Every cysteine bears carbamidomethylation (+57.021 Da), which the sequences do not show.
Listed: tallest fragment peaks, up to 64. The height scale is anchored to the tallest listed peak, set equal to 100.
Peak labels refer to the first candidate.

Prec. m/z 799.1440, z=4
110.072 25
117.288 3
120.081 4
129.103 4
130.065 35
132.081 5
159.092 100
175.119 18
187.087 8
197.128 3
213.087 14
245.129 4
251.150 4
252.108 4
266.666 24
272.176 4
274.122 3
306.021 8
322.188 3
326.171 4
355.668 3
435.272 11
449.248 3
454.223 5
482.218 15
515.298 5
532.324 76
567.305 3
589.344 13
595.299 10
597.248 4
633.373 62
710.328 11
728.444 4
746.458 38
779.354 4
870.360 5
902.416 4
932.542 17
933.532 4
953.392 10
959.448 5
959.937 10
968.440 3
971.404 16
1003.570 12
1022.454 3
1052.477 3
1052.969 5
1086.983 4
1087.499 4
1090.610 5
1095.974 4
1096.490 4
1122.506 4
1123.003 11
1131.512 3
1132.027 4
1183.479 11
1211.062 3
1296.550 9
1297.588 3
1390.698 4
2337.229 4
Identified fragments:
y1 +R 175.12
y3 +FL 435.27
y4 +P 532.32
y4^2+ 266.67
y5 +T 633.37
y6 +L 746.46
y7 +W 932.54
y8 +A 1003.57
y9 +S 1090.61
b2 +LC 274.12
b4 +AH 482.22
b5 +L 595.30
b6 +D 710.33
b6^2+ 355.67
b7 +C 870.36
b8 +T 971.40
b10 +PD 1183.48
b11 +I 1296.55
b15^2+ 902.42
b16^2+ +N 959.45
b17^2+ +W 1052.48
b19^2+ +SA 1131.51
y4-NH3 515.30
y6-H2O 728.44
b8-H2O 953.39
b18-H2O^2+ 1086.98
b18-NH3^2+ 1087.50
b19-H2O^2+ 1122.51
b19-NH3^2+ 1123.00
a4 454.22
a5 567.31
int PD 213.09
int PF 245.13
int HL 251.15
int HN 252.11
int AHL 322.19
int PDI 326.17
imm. H 110.07
imm. F 120.08
imm. W 159.09
b17^2+ M+1 1052.97
Leading candidate: LCAHLDCTPDIWALHNWSAWLTPFLR [99%]
Modifications: only the fixed ones
Share of listed intensity explained: 81%
Backbone bonds with an ion: 18 of 25
Taxon: Homo sapiens
Measured neutral mass: 3192.547 Da

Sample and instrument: The sample comes from Homo sapiens. Conditions of this sample: run type: fraction series; material: kidney cortex biopsy, pooled; fraction: gel slice 15. Proteolytic enzyme: trypsin. The peptides were measured on Q Exactive HF.